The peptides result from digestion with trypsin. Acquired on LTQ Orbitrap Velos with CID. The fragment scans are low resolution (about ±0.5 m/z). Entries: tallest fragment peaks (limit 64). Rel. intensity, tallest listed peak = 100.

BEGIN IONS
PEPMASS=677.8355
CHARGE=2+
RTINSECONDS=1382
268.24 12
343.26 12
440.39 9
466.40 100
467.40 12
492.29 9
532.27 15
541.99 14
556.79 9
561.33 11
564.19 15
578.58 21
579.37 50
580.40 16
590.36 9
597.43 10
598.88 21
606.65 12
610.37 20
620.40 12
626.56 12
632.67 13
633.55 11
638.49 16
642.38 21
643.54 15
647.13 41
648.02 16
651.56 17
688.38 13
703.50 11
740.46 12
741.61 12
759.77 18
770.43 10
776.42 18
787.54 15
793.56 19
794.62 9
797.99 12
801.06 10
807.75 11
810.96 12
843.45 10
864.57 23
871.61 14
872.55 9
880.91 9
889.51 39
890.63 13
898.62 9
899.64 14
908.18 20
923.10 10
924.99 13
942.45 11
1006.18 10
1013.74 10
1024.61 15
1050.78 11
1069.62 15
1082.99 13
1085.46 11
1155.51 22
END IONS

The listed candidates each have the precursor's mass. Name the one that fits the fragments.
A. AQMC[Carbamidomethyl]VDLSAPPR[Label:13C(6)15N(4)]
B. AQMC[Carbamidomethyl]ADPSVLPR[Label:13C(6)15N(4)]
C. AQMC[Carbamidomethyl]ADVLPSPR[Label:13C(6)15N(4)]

Choice C (AQMC[Carbamidomethyl]ADVLPSPR[Label:13C(6)15N(4)]). Matches (b and y ions) = 6 for A, 6 for B and 10 for C.

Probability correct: 0.99
Ions assigned: y(4)+ (466.40) | y(5)+ (579.37) | y(7)+ (793.56) | y(8)+ (864.57) | y(9)+ (1024.61) | y(10)+ (1155.51) | y(10)++ (578.58) | y(11)++ (642.38) | b(7)+ (776.42) | b(8)+ (889.51) | y(4)+ isotope (467.40) | y(5)+ isotope (580.40) | y(7)+ isotope (794.62) | b(8)+ isotope (890.63)